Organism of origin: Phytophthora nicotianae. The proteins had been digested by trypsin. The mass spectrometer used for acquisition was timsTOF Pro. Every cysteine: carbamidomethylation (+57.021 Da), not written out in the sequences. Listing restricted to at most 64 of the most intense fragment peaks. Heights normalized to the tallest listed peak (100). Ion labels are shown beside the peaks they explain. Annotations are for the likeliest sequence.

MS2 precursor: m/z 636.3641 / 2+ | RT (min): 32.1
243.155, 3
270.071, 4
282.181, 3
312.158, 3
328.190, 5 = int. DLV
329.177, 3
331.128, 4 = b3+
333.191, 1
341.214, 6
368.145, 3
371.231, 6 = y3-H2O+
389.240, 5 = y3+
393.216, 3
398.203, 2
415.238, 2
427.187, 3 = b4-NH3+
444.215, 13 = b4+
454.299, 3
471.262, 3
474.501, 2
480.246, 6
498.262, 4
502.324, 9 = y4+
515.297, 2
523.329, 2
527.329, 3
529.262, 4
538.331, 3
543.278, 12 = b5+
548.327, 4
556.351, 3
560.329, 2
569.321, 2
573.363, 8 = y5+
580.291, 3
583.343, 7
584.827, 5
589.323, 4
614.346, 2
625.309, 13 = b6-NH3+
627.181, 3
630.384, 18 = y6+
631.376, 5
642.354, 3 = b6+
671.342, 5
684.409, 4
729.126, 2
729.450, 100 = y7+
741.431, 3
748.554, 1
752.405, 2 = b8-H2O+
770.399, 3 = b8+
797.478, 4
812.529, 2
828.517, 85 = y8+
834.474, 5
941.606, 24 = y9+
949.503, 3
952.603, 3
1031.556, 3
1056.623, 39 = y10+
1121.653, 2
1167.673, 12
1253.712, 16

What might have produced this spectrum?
{"NTDLVVGAIELK": "high, 99%"}

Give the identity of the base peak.
m/z: 729.450 | Ion: y7+ | Description: the last 7 residues (VGAIELK), charge 1+

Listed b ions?
b3, b4, b5, b6 and b8.